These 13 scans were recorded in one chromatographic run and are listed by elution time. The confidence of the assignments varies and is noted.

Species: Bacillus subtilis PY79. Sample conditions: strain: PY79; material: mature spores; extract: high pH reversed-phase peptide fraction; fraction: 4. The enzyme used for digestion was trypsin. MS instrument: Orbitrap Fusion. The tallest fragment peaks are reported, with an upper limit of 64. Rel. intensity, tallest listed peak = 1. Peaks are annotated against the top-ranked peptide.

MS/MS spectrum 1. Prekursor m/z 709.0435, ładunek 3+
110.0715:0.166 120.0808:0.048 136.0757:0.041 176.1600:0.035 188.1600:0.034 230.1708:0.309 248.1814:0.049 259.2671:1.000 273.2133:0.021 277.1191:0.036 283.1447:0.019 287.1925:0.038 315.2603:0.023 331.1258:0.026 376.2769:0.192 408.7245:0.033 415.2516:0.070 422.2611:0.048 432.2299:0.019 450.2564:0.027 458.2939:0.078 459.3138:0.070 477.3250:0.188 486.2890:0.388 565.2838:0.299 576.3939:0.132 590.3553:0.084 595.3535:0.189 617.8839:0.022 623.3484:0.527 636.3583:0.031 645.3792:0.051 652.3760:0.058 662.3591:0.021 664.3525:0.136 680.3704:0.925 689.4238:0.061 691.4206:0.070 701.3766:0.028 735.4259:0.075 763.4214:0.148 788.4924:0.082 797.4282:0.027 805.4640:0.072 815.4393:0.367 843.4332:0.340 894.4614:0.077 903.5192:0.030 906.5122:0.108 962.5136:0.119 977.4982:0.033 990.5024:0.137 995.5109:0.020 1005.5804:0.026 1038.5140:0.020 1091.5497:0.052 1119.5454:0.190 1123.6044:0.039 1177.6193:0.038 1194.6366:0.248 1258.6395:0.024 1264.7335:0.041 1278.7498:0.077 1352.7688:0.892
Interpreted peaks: 376.28 [y1 +K[TMT6plex]], 477.33 [y2 +T], 576.39 [y3 +V], 691.42 [y4 +D], 805.46 [y5 +N], 906.51 [y6 +T], 1005.58 [y7 +V], 287.19 [b1 +[TMT6plex]-G], 415.25 [b3 +AG], 486.29 [b4 +A], 623.35 [b5 +H], 680.37 [b6 +G], 843.43 [b7 +Y], 990.50 [b8 +F], 1119.55 [b9 +E], 459.31 [y2-H2O], 662.36 [b6-H2O], 458.29 [a4], 595.35 [a5], 652.38 [a6], 815.44 [a7], 962.51 [a8], 1091.55 [a9], 277.12 [FE internal], 331.13 [TND internal], 110.07 [immonium H], 120.08 [immonium F], 136.08 [immonium Y], 230.17 [cleaved tag]
Top candidate: [TMT6plex]-GAGAHGYFEVTNDVTK[TMT6plex] selected as M+1 - 99%

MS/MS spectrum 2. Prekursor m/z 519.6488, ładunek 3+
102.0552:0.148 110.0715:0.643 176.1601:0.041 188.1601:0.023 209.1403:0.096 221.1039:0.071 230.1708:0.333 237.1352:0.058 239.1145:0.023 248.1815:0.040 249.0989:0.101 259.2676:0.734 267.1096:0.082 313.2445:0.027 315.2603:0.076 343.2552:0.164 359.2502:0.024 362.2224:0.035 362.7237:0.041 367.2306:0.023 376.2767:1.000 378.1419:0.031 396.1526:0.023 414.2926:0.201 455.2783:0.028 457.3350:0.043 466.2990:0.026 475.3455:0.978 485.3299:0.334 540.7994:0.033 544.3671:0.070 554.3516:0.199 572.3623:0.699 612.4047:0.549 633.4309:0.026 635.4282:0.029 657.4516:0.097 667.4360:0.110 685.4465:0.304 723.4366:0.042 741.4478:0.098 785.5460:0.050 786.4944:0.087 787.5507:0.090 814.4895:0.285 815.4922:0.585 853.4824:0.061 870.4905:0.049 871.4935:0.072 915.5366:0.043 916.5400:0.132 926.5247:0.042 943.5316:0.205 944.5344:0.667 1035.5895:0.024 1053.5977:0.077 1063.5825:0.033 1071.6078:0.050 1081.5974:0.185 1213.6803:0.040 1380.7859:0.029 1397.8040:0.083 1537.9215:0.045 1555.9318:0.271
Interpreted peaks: 376.28 [y1 +K[TMT6plex]], 475.35 [y2 +V], 612.40 [y3 +H], 741.45 [y4 +E], 870.49 [y5 +E], 343.26 [b1 +[TMT6plex]-L], 414.29 [b2 +A], 485.33 [b3 +A], 572.36 [b4 +S], 685.45 [b5 +L], 814.49 [b6 +E], 943.53 [b7 +E], 540.80 [b8^2+ +H], 359.25 [y1-NH3], 723.44 [y4-H2O], 362.22 [y4-H2O^2+], 554.35 [b4-H2O], 667.44 [b5-H2O], 315.26 [a1], 457.34 [a3], 544.37 [a4], 657.45 [a5], 786.49 [a6], 915.54 [a7], 209.14 [HV-CO internal], 237.14 [HV internal], 239.11 [EH-CO internal], 249.10 [EH-H2O internal], 267.11 [EH internal], 378.14 [EEH-H2O internal], 396.15 [EEH internal], 102.06 [immonium E], 110.07 [immonium H], 230.17 [cleaved tag], 362.72 [y4-H2O^2+ M+1], 815.49 [b6 M+1], 871.49 [y5 M+1], 916.54 [a7 M+1], 944.53 [b7 M+1]
Top candidate: [TMT6plex]-LAASLEEHVK[TMT6plex] selected as M+2 - 99%

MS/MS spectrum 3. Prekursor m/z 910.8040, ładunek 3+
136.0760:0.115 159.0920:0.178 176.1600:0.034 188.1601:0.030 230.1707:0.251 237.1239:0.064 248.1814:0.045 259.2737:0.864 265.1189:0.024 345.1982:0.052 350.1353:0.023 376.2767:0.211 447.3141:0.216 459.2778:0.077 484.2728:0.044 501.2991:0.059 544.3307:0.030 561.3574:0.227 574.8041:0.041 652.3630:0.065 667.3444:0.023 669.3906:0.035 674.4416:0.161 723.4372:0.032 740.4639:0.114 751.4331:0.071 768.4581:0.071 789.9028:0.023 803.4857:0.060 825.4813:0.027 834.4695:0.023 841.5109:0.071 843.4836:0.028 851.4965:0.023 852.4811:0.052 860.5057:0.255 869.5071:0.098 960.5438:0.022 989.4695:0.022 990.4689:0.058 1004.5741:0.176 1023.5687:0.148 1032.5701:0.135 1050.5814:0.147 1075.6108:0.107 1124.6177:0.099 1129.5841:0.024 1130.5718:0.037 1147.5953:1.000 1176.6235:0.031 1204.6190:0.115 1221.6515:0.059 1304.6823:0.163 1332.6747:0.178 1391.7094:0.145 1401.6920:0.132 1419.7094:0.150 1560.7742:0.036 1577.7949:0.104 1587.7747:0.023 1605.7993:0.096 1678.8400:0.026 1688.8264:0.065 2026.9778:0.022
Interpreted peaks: 376.28 [y1 +K[TMT6plex]], 447.31 [y2 +A], 561.36 [y3 +N], 674.44 [y4 +L], 803.49 [y5 +E], 860.51 [y6 +G], 1023.57 [y7 +Y], 1124.62 [y8 +T], 345.20 [b1 +[TMT6plex]-D], 501.30 [b2 +R], 669.39 [b4 +PA], 768.46 [b5 +V], 869.51 [b6 +T], 1032.57 [b7 +Y], 1147.60 [b8 +N[Deamidated]], 1204.62 [b9 +G], 1332.67 [b10 +Q], 1419.71 [b11 +S], 1605.80 [b12 +W], 544.33 [y3-NH3], 843.48 [y6-NH3], 484.27 [b2-NH3], 652.36 [b4-NH3], 751.43 [b5-NH3], 851.50 [b6-H2O], 852.48 [b6-NH3], 1129.58 [b8-H2O], 1130.57 [b8-NH3], 1401.69 [b11-H2O], 1587.77 [b12-H2O], 1688.83 [b13-H2O], 740.46 [a5], 841.51 [a6], 1004.57 [a7], 1176.62 [a9], 1304.68 [a10], 1391.71 [a11], 1577.79 [a12], 237.12 [TY-CO internal], 265.12 [TY internal], 350.14 [YGE internal], 136.08 [immonium Y], 159.09 [immonium W], 230.17 [cleaved tag]
Top candidate: [TMT6plex]-DRPAVTYN[Deamidated]GQSWTYGELNAK[TMT6plex] selected as M+1 - 90%

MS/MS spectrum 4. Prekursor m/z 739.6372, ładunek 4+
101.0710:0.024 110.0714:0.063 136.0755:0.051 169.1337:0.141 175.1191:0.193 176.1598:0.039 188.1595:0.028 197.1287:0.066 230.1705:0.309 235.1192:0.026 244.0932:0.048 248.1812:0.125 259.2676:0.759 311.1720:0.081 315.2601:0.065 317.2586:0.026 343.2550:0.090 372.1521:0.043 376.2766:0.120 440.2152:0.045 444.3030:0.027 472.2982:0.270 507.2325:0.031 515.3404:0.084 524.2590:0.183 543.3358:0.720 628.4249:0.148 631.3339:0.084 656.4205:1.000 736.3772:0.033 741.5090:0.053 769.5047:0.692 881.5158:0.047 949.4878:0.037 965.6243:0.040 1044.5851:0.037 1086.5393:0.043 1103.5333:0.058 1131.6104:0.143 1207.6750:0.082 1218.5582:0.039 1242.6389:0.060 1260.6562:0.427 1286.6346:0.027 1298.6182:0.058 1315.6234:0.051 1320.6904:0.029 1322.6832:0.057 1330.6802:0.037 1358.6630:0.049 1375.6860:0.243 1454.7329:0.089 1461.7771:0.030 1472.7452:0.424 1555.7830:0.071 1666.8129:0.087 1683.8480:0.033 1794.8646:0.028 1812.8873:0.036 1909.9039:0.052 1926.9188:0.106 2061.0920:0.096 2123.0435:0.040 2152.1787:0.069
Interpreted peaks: 175.12 [y1 +R], 524.26 [y4 +PHD], 881.52 [y5 +K[TMT6plex]], 1044.59 [y6 +Y], 1131.61 [y7 +S], 1260.66 [y8 +E], 1375.69 [y9 +N[Deamidated]], 1472.75 [y10 +P], 343.26 [b1 +[TMT6plex]-I], 472.30 [b2 +E], 543.34 [b3 +A], 656.42 [b4 +L], 769.50 [b5 +L], 965.62 [b7 +PV], 507.23 [y4-NH3], 1358.66 [y9-NH3], 1454.73 [y10-H2O], 1555.78 [y11-CH4SO], 1812.89 [y13-CH4SO], 1926.92 [y14-CH4SO], 2123.04 [y16-CH4SO], 315.26 [a1], 444.30 [a2], 515.34 [a3], 628.42 [a4], 741.51 [a5], 169.13 [PV-CO internal], 197.13 [PV internal], 235.12 [PH internal], 244.09 [NE internal], 311.17 [PVN internal], 372.15 [NEQ internal], 440.22 [PVNE internal], 949.49 [PN[Deamidated]ESYK[TMT6plex] internal], 101.07 [immonium Q], 110.07 [immonium H], 136.08 [immonium Y], 230.17 [cleaved tag]
Top candidate: [TMT6plex]-IEALLPVNEQM[Oxidation]PN[Deamidated]ESYK[TMT6plex]PHDR - 95%

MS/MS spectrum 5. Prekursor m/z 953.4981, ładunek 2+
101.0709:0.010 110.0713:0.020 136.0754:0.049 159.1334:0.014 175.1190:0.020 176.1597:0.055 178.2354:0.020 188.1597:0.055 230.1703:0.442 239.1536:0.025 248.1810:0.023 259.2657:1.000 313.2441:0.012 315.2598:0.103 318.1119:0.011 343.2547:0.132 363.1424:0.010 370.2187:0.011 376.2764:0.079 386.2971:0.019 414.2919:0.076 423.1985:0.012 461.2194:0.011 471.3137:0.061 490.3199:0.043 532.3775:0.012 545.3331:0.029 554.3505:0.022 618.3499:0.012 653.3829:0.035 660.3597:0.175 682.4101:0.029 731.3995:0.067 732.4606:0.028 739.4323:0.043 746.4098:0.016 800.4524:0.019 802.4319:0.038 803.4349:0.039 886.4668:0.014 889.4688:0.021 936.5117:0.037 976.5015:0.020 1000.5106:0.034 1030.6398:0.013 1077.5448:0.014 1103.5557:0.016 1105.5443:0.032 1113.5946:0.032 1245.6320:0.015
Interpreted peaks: 376.28 [y1 +K[TMT6plex]], 490.32 [y2 +N], 653.38 [y3 +Y], 800.45 [y4 +F], 1103.56 [y7 +SSE], 1245.63 [y9 +AA], 343.25 [b1 +[TMT6plex]-L], 414.29 [b2 +A], 545.33 [b3 +M], 660.36 [b4 +D], 731.40 [b5 +A], 802.43 [b6 +A], 889.47 [b7 +S], 976.50 [b8 +S], 1105.54 [b9 +E], 315.26 [a1], 386.30 [a2], 1077.54 [a9], 318.11 [AMD internal], 136.08 [immonium Y], 230.17 [cleaved tag], 803.43 [b6 M+1]
Top candidate: [TMT6plex]-LAMDAASSEFYNK[TMT6plex] selected as M+1 - 99%

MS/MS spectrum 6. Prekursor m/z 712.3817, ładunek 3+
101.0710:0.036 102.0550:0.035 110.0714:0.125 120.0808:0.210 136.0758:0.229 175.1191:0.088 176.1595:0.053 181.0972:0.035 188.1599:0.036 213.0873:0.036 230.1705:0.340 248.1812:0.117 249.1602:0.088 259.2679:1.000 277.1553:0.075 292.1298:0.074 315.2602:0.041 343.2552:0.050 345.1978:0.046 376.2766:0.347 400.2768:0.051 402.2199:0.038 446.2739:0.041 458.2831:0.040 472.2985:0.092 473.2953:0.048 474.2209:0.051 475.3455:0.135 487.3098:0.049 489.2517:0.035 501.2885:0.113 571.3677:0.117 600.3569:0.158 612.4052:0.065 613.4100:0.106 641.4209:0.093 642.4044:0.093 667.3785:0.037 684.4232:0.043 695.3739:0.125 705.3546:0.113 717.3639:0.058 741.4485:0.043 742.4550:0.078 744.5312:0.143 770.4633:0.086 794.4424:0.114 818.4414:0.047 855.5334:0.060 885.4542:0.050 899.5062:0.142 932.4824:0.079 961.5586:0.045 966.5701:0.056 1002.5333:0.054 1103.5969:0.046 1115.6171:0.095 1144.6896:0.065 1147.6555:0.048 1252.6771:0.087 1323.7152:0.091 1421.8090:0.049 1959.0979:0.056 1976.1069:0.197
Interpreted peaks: 175.12 [y1 +R], 446.27 [y4 +TVA], 705.35 [y7 +GSD], 818.44 [y8 +L], 932.48 [y9 +N], 343.26 [b1 +[TMT6plex]-L], 472.30 [b2 +E], 571.37 [b3 +V], 642.40 [b4 +A], 770.46 [b5 +Q], 899.51 [b6 +E], 1103.60 [b8 +FG], 315.26 [a1], 101.07 [immonium Q], 102.06 [immonium E], 120.08 [immonium F], 230.17 [cleaved tag]
Top candidate: [TMT6plex]-LEVAQEFGVNLGSDTVAR selected as M+1 - 99%

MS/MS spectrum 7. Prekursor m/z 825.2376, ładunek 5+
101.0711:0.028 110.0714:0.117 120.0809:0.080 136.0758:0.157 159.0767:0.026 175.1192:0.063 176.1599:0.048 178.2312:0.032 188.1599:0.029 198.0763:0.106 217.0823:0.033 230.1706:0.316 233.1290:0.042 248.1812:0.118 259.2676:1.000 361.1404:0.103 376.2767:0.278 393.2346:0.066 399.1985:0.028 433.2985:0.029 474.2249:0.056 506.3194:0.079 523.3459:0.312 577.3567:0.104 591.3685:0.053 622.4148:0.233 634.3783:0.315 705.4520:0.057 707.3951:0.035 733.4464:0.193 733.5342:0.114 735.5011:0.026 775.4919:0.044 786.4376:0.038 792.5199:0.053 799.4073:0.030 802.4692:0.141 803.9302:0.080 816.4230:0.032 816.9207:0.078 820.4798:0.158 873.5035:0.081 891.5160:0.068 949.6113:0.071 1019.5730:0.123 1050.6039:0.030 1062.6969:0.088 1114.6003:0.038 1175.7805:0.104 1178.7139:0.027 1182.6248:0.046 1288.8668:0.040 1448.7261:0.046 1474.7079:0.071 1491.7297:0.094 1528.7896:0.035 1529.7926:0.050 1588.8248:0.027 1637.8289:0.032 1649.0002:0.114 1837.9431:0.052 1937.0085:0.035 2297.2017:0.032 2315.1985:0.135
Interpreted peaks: 376.28 [y1 +K[TMT6plex]], 523.35 [y2 +F], 622.41 [y3 +V], 735.50 [y4 +I], 792.52 [y5 +G], 393.23 [b1 +[TMT6plex]-Y], 506.32 [b2 +L], 577.36 [b3 +A], 634.38 [b4 +G], 733.45 [b5 +V], 820.48 [b6 +S], 891.52 [b7 +A], 1019.57 [b8 +Q], 775.49 [y5-NH3], 802.47 [b6-H2O], 873.50 [b7-H2O], 705.45 [a5], 159.08 [SA internal], 217.08 [ES internal], 101.07 [immonium Q], 110.07 [immonium H], 120.08 [immonium F], 136.08 [immonium Y], 230.17 [cleaved tag]
Top candidate: [TMT6plex]-YLAGVSAQYESEVVYHNM[Oxidation]K[TMT6plex]EDLEAQGIVFK[TMT6plex] selected as M+1 - 85%

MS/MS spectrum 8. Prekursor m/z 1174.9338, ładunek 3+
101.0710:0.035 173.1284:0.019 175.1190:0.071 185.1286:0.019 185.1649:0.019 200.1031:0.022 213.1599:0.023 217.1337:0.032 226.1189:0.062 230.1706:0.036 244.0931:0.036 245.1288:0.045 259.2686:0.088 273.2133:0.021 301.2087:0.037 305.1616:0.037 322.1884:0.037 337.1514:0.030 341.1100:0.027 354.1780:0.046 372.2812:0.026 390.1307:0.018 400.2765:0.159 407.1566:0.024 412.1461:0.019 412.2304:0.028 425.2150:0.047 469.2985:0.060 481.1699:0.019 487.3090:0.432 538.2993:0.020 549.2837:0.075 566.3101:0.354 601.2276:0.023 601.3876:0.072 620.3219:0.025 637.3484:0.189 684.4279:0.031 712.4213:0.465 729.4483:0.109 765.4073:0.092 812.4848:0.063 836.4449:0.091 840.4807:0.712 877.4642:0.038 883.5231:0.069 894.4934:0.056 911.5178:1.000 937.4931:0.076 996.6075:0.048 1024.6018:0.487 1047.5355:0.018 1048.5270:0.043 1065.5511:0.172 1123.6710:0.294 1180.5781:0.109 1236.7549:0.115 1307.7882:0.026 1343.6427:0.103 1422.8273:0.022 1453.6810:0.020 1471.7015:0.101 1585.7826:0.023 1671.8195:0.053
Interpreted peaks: 175.12 [y1 +R], 322.19 [y2 +F], 566.31 [y4 +PF], 637.35 [y5 +A], 765.41 [y6 +Q], 836.44 [y7 +A], 937.49 [y8 +T], 1065.55 [y9 +Q], 1180.58 [y10 +D], 1343.64 [y11 +Y], 1471.70 [y12 +Q], 1671.82 [y14 +SI], 301.21 [b1 +[TMT6plex]-A], 400.28 [b2 +V], 487.31 [b3 +S], 712.42 [b5 +PQ], 840.48 [b6 +Q], 911.52 [b7 +A], 1024.60 [b8 +I], 1123.67 [b9 +V], 1236.75 [b10 +I], 1307.79 [b11 +A], 1422.83 [b12 +D], 305.16 [y2-NH3], 549.28 [y4-NH3], 620.32 [y5-NH3], 1047.54 [y9-H2O], 1048.53 [y9-NH3], 1453.68 [y12-H2O], 469.30 [b3-H2O], 894.49 [b7-NH3], 273.21 [a1], 372.28 [a2], 684.43 [a5], 812.48 [a6], 883.52 [a7], 996.61 [a8], 185.13 [AI internal], 185.16 [IV-CO internal], 200.10 [QA internal], 213.16 [IV internal], 217.13 [PF-CO internal], 226.12 [PQ internal], 244.09 [DQ internal], 245.13 [PF internal], 354.18 [PQQ internal], 407.16 [QYD internal], 425.22 [PQQA internal], 538.30 [PQQAI internal], 101.07 [immonium Q], 230.17 [cleaved tag]
Top candidate: [TMT6plex]-AVSPQQAIVIADQN[Deamidated]NASIQYDQTAQAPFFR selected as M+1 - 65%; alternatively [TMT6plex]-AVSPQQAIVIADQ[Deamidated]NNASIQYDQTAQAPFFR selected as M+1 - 15%

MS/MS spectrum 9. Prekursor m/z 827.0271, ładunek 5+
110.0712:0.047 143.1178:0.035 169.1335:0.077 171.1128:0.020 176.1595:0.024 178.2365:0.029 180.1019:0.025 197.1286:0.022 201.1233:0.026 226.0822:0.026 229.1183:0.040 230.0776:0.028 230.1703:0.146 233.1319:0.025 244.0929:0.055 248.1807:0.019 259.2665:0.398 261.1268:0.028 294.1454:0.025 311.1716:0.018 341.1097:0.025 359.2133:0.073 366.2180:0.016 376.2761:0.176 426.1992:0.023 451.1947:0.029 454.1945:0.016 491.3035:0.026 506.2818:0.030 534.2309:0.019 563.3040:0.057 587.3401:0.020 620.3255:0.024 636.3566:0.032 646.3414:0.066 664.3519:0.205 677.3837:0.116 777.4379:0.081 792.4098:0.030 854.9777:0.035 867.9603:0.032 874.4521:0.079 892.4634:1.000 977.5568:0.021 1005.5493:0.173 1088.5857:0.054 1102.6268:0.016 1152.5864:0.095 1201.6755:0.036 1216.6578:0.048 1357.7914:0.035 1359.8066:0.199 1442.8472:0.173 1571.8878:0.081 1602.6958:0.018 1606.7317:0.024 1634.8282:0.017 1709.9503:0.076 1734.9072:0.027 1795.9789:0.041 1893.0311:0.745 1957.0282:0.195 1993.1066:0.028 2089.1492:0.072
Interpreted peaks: 376.28 [y1 +K[TMT6plex]], 359.21 [b1 +[TMT6plex]-E], 506.28 [b2 +F], 563.30 [b3 +G], 664.35 [b4 +T], 777.44 [b5 +L], 892.46 [b6 +D], 1005.55 [b7 +I], 1152.59 [b8 +M[Oxidation]], 1734.91 [b14], 646.34 [b4-H2O], 874.45 [b6-H2O], 1088.59 [b8-CH4SO], 1201.68 [b9-CH4SO], 636.36 [a4], 977.56 [a7], 451.19 [PSHE internal], 110.07 [immonium H], 230.17 [cleaved tag]
Top candidate: [TMT6plex]-EFGTLDIM[Oxidation]INNAGLEN[Deamidated]PVPSHEMPLK[TMT6plex]DWEK[TMT6plex] selected as M+2 - 45%; alternatively [TMT6plex]-EFGTLDIM[Oxidation]INNAGLENPVPSHEMPLK[TMT6plex]DWEK[TMT6plex] selected as M+3 - 25%; alternatively [TMT6plex]-EFGTLDIM[Oxidation]INN[Deamidated]AGLENPVPSHEMPLK[TMT6plex]DWEK[TMT6plex] selected as M+2 - 10%; alternatively [TMT6plex]-EFGTLDIM[Oxidation]IN[Deamidated]NAGLENPVPSHEMPLK[TMT6plex]DWEK[TMT6plex] selected as M+2 - 10%

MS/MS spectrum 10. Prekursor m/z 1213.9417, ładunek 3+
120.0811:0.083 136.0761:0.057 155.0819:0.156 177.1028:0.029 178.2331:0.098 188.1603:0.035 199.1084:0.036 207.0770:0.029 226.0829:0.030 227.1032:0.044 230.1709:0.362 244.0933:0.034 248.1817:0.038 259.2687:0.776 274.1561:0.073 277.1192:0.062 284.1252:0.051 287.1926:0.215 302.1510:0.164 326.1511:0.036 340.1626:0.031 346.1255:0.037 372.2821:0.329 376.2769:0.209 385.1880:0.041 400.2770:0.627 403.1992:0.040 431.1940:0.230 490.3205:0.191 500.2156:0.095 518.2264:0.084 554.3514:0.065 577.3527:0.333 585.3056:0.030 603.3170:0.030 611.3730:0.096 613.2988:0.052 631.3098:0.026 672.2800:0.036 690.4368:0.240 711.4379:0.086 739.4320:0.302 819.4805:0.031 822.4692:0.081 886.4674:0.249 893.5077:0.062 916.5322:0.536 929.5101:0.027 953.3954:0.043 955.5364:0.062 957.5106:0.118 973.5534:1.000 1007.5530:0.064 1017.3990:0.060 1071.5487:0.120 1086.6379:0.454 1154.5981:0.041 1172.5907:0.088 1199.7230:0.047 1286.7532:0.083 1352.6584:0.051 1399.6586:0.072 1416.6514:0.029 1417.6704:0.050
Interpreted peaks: 376.28 [y1 +K[TMT6plex]], 490.32 [y2 +N], 577.35 [y3 +S], 690.44 [y4 +L], 819.48 [y5 +E], 916.53 [y6 +P], 973.55 [y7 +G], 1086.64 [y8 +L], 1199.72 [y9 +I], 1286.75 [y10 +S], 287.19 [b1 +[TMT6plex]-G], 400.28 [b2 +I], 554.35 [b4 +PG], 611.37 [b5 +G], 739.43 [b6 +Q], 886.47 [b7 +M[Oxidation]], 957.51 [b8 +A], 1071.55 [b9 +N], 1172.59 [b10 +T], 955.54 [y7-H2O], 822.47 [b7-CH4SO], 893.51 [b8-CH4SO], 1007.55 [b9-CH4SO], 372.28 [a2], 711.44 [a6], 929.51 [a8], 155.08 [PG internal], 199.11 [PE-CO internal], 226.08 [EN-H2O internal], 227.10 [PE internal], 244.09 [EN internal], 277.12 [FE internal], 284.13 [GPE internal], 302.15 [PGF internal], 340.16 [PGGQ internal], 346.13 [TED internal], 431.19 [PGFE internal], 518.23 [PGFES internal], 631.31 [PGFESI internal], 120.08 [immonium F], 136.08 [immonium Y], 230.17 [cleaved tag]
Top candidate: [TMT6plex]-GIPGGQM[Oxidation]ANTEDVENYPGFESILGPELSNK[TMT6plex] selected as M+2 - 80%; alternatively [TMT6plex]-GIPGGQM[Oxidation]ANTEDVEN[Deamidated]YPGFESILGPELSNK[TMT6plex] selected as M+1 - 15%

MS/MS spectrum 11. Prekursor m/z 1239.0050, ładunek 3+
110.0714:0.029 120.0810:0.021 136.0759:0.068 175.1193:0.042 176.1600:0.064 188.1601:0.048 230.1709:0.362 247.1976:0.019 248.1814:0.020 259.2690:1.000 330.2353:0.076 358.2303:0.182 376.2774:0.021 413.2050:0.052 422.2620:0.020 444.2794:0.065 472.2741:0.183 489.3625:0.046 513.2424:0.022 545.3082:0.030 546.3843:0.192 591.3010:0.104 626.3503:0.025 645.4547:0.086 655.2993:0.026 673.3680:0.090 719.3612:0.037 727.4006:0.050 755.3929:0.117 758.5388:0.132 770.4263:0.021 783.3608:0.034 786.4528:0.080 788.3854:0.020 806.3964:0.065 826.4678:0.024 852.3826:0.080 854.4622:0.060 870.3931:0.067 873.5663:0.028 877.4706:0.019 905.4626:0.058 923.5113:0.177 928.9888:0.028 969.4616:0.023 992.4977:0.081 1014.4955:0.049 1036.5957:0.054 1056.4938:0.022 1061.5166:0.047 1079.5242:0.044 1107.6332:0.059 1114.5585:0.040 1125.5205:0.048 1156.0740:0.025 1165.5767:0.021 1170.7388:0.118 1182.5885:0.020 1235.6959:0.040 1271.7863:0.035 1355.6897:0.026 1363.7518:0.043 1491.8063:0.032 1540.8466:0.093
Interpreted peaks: 489.36 [y2 +K[TMT6plex]I], 546.38 [y3 +G], 645.45 [y4 +V], 758.54 [y5 +L], 873.57 [y6 +D], 1170.74 [y9 +PSL], 1271.79 [y10 +T], 358.23 [b1 +[TMT6plex]-Q], 472.27 [b2 +N], 626.35 [b4 +PG], 755.39 [b5 +E], 854.46 [b6 +V], 1014.50 [b7 +C[Carbamidomethyl]], 1182.59 [b9 +PA], 770.43 [b10^2+ +K[TMT6plex]], 1156.07 [b17-NH3^2+], 330.24 [a1], 444.28 [a2], 727.40 [a5], 826.47 [a6], 413.21 [PSLD internal], 230.17 [cleaved tag]
Top candidate: [TMT6plex]-QNPGEVC[Carbamidomethyl]PAK[TMT6plex]WEEGGETLTPSLDLVGK[TMT6plex]I selected as M+3 - 99%

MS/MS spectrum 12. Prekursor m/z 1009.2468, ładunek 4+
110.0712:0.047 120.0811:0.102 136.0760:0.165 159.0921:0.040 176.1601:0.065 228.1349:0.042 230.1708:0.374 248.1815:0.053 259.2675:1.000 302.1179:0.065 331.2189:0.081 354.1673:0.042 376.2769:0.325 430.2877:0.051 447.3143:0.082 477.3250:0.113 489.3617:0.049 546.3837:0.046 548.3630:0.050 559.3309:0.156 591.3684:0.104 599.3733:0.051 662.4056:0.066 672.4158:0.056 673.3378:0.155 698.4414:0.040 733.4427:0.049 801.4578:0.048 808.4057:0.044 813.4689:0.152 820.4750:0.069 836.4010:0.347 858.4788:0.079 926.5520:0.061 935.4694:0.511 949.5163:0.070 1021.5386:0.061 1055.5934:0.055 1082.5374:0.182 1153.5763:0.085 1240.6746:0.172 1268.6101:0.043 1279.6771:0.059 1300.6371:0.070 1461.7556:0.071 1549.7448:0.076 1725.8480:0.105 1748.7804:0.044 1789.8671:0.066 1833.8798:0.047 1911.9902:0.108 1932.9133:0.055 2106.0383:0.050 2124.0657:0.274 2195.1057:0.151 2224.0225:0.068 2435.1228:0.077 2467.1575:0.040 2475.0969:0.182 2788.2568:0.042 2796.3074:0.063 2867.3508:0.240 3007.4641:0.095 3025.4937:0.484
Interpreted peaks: 376.28 [y1 +K[TMT6plex]], 447.31 [y2 +A], 548.36 [y3 +T], 662.41 [y4 +N], 733.44 [y5 +A], 820.48 [y6 +S], 949.52 [y7 +E], 1911.99 [y16], 2124.07 [y18 +PD], 2195.11 [y19 +A], 673.34 [b4], 836.40 [b5 +Y], 935.47 [b6 +V], 1082.54 [b7 +F], 1153.58 [b8 +A], 1268.61 [b9 +D], 2475.10 [b20], 2788.26 [b23 +LAE], 430.29 [y2-NH3], 808.41 [a5], 120.08 [immonium F], 136.08 [immonium Y], 230.17 [cleaved tag]
Top candidate: [TMT6plex]-GEEQYVFADC[Carbamidomethyl]AINIAPDSQDLAEIAIESANTAK[TMT6plex], carrying a sodium ion in place of a proton (+21.982 Da) at an undetermined site - 90%

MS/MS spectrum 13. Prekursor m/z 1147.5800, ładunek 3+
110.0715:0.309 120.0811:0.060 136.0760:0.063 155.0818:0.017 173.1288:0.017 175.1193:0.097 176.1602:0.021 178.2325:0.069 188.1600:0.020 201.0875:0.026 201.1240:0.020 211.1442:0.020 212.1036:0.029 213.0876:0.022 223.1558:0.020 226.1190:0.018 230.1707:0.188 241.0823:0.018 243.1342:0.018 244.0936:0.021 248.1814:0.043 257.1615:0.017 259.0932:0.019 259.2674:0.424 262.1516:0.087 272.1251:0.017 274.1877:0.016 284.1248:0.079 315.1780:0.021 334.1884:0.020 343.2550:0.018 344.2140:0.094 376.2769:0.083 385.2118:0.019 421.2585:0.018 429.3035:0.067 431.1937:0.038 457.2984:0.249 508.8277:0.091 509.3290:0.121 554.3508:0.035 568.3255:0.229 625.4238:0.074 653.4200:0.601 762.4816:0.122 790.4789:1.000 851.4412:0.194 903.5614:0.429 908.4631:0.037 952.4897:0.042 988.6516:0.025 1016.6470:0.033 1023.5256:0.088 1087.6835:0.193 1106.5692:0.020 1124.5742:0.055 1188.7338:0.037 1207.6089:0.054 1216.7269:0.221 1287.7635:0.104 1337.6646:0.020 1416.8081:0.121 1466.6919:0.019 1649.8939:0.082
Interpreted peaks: 175.12 [y1 +R], 274.19 [y2 +V], 421.26 [y3 +F], 568.33 [y4 +F], 851.44 [y7 +PAD], 952.49 [y8 +T], 1023.53 [y9 +A], 1124.57 [y10 +T], 344.21 [b1 +[TMT6plex]-N], 457.30 [b2 +I], 554.35 [b3 +P], 653.42 [b4 +V], 790.48 [b5 +H], 903.56 [b6 +I], 1016.65 [b7 +L], 508.83 [b7^2+], 1087.68 [b8 +A], 1216.73 [b9 +E], 1287.76 [b10 +A], 1416.81 [b11 +E], 257.16 [y2-NH3], 1106.57 [y10-H2O], 1207.61 [y11-CH4SO], 429.30 [a2], 625.42 [a4], 762.48 [a5], 988.65 [a7], 1188.73 [a9], 173.13 [SI-CO internal], 201.09 [AE internal], 201.12 [SI internal], 211.14 [IP internal], 241.08 [EE-H2O internal], 243.13 [IE internal], 259.09 [EE internal], 272.13 [AEA internal], 284.12 [PAD internal], 334.19 [PVH internal], 385.21 [LAEA internal], 431.19 [PADF internal], 110.07 [immonium H], 120.08 [immonium F], 136.08 [immonium Y], 230.17 [cleaved tag], 509.33 [b7^2+ M+1]
Top candidate: [TMT6plex]-NIPVHILAEAEYSIEEEM[Oxidation]TATPADFFVR selected as M+3 - 99%